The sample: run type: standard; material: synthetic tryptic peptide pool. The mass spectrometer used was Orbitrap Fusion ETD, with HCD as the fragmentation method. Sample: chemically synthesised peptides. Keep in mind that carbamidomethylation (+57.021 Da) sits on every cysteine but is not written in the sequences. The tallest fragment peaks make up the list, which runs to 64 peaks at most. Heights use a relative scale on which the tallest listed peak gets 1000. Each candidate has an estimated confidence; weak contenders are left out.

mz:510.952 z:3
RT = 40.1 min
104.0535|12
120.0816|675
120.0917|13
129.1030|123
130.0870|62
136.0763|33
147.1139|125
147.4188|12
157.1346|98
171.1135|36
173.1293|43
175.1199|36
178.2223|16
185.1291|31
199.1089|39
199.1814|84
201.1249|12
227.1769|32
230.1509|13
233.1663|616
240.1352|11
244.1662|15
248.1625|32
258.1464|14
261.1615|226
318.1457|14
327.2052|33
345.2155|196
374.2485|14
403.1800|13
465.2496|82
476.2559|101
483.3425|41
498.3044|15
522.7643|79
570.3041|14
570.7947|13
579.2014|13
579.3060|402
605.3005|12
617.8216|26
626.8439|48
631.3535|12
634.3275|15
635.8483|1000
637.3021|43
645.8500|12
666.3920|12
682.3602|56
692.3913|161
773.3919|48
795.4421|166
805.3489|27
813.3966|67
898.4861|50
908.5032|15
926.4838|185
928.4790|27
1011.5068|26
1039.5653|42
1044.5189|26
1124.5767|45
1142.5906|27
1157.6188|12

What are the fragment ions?
m/z 147.11: y1 +K
m/z 248.16: y2 +T
m/z 345.22: y3 +P
m/z 476.26: y4 +M
m/z 605.30: y5 +E
m/z 773.39: y7 +PA
m/z 465.25: y8^2 +R
m/z 1044.52: y9 +D
m/z 522.76: y9^2
m/z 579.31: y10^2 +L
m/z 635.85: y11^2 +I
m/z 692.39: y12^2 +L
m/z 261.16: b2 +FL
m/z 374.25: b3 +I
m/z 129.10: y1-18
m/z 130.09: y1-17
m/z 230.15: y2-18
m/z 327.21: y3-18
m/z 570.30: y10-18^2
m/z 570.79: y10-17^2
m/z 626.84: y11-18^2
m/z 233.17: a2
m/z 171.11: PT-28 internal
m/z 199.11: PT internal
m/z 199.18: LI-28 internal
m/z 227.18: LI internal
m/z 498.30: ILDR internal
m/z 104.05: Imm-M
m/z 120.08: Imm-F

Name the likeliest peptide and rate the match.
FLILDRPAEMPTK (confident, 99%)

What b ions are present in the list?
b2 and b3.

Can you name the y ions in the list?
y1, y2, y3, y4, y5, y7, y8, y9, y10, y11 and y12.

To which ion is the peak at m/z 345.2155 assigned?
mz=345.2155; ion=y3; description=the last 3 residues (PTK), charge 1+